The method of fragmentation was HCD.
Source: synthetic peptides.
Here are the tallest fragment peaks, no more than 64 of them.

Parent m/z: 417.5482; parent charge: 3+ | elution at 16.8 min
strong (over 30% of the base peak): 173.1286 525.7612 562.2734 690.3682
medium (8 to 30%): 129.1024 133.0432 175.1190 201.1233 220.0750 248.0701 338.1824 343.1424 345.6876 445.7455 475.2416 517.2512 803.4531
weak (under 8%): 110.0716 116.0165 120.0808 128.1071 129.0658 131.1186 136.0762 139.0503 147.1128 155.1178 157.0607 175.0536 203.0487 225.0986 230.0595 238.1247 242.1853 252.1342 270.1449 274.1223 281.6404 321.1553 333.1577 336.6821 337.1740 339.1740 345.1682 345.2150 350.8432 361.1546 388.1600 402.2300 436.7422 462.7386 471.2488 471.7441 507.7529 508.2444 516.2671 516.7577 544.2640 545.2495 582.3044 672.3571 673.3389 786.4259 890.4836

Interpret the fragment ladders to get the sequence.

Precursor record: m/z 417.5482 | charge 3+ | neutral mass 1249.623 Da.

Stepping through the y ions from the C-terminus, beginning from water plus a proton (19.018):
y1 175.1190: +156.1012 = R
y2 338.1824: +163.0634 = Y
y3 475.2416: +137.0592 = H
y4 562.2734: +87.0318 = S
y5 690.3682: +128.0948 = K
y6 803.4531: +113.0849 = L/I
y7 890.4836: +87.0305 = S
Interval from the last y ion to the full peptide (MH+): 360.15 = a gap, left open

b ions in order from the N-terminus, measured from a proton (1.007):
b2 201.1233: +200.1160 = perhaps L/I + S, or T + V (order unknown)
b3 361.1546: +160.0313 = C(+57.02)

So far the sequence reads <gap 200.1160>C(+57.02)SLKSHYR, with masses in place of the unread parts. Mass does not tell L from I, so L stands for either.

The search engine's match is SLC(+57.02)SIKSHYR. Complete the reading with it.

SL accounts for the 200.1160 gap (calc. 200.116).
The whole peptide comes to 1249.624 Da, against 1249.623 measured.

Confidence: 0.99
Identified fragments:
- 110.07: imm(H)
- 133.04: imm(C(cam))
- 136.08: imm(Y)
- 173.13: a2
- 175.12: y1
- 201.12: b2
- 220.08: C(+57.02)S-CO internal
- 225.10: SH internal
- 230.06: C(+57.02)S-H2O internal
- 238.12: y3^2
- 242.19: IK internal
- 248.07: C(+57.02)S internal
- 274.12: LC(+57.02) internal
- 281.64: y4^2
- 321.16: y2-NH3
- 333.16: a3
- 336.68: y5-H2O^2
- 337.17: y5-NH3^2
- 338.18: y2
- 343.14: b3-H2O
- 345.69: y5^2
- 350.84: y8^3
- 361.15: b3
- 388.16: SHY internal
- 402.23: y6^2
- 436.74: y7-H2O^2
- 445.75: y7^2
- 475.24: y3
- 516.76: y8-H2O^2
- 517.25: y8-NH3^2
- 525.76: y8^2
- 544.26: y4-H2O
- 545.25: y4-NH3
- 562.27: y4
- 582.30: y9^2
- 672.36: y5-H2O
- 673.34: y5-NH3
- 690.37: y5
- 786.43: y6-NH3
- 803.45: y6
- 890.48: y7